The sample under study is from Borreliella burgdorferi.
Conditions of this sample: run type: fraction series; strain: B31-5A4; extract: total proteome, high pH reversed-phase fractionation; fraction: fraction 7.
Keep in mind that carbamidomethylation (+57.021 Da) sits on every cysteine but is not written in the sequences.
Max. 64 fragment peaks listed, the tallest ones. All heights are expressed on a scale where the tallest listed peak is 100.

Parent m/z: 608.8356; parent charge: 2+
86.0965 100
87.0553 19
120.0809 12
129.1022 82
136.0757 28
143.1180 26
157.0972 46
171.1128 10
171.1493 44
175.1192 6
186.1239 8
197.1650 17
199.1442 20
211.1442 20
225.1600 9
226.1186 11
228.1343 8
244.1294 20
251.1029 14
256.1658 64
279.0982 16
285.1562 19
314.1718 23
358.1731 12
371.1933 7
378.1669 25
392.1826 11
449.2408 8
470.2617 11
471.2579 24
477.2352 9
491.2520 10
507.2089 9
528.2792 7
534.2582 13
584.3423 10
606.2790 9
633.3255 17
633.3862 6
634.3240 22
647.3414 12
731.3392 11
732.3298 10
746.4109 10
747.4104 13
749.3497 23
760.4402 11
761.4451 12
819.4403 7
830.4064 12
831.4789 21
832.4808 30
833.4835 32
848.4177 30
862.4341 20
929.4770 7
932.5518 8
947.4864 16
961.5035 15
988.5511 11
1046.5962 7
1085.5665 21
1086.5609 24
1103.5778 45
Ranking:
1) KN(deam)NIIESNKR, 0.95
Formula: C50H89N17O18
Error: -0.4 ppm
Bonds covered: 5 of 9
Precursor neutral mass: 1215.657 Da
Order not fixed by the main ion series: K1-N2, E6-K9
Interpreted peaks: 175.1192 -> y(1); 633.3255 -> y(5); 746.4109 -> y(6); 244.1294 -> b(2); 358.1731 -> b(3); 471.2579 -> b(4); 584.3423 -> b(5); 226.1186 -> b(2)-H2O; 86.0965 -> Imm-L/I; 87.0553 -> Imm-N